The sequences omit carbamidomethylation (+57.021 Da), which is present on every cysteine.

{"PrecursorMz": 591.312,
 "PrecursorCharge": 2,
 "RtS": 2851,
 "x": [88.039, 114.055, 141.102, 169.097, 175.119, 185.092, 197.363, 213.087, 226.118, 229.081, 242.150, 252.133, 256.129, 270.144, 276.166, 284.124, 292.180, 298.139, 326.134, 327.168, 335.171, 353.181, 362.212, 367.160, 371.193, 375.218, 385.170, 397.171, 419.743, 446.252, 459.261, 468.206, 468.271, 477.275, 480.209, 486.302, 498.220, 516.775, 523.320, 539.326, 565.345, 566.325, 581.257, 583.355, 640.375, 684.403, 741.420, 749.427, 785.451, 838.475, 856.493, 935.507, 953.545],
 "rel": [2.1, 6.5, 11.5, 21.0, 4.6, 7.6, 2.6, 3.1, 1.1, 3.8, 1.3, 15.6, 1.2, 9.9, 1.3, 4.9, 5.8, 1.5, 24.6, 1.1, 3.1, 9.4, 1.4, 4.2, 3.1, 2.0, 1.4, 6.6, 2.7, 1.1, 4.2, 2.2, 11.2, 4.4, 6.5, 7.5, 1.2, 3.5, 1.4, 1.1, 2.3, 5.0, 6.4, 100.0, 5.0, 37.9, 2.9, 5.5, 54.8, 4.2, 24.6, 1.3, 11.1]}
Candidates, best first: {"(ac)-ADPATTPPLTR": 0.99}
Explained intensity: 88%
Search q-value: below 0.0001
Source protein: Tryptophan synthase beta chain-like PALP domain-containing protein (SMACR_03112, A0A8S8ZWL8)
Location: 2-12
Organism: Sordaria macrospora
Neutral mass: 1180.609 Da
Ions assigned: 175.119 [y1], 276.166 [y2], 486.302 [y4], 583.355 [y5], 292.180 [y5 2+], 684.403 [y6], 785.451 [y7], 856.493 [y8], 953.545 [y9], 477.275 [y9 2+], 114.055 [b1], 229.081 [b2], 326.134 [b3], 397.171 [b4], 498.220 [b5], 565.345 [y5-H2O], 566.325 [y5-NH3], 838.475 [y8-H2O], 419.743 [y8-H2O 2+], 468.271 [y9-H2O 2+], 480.209 [b5-H2O], 581.257 [b6-H2O], 298.139 [a3], 141.102 [int. PA-CO], 169.097 [int. PA], 185.092 [int. DP-CO], 213.087 [int. DP], 252.133 [int. PAT-H2O], 270.144 [int. PAT], 284.124 [int. DPA], 371.193 [int. PATT], 385.170 [int. DPAT], 88.039 [immonium D]

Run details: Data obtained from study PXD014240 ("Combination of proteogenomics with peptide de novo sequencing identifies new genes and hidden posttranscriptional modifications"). The sample originates from Sordaria macrospora. The sample: strain: R19027 (wild type); genotype: wild type; genome: PRJNA391581; material: mycelium; time: 7 days; medium: BMM liquid medium; method: trypsin digestion, pH 8. Protease for the digest: trypsin.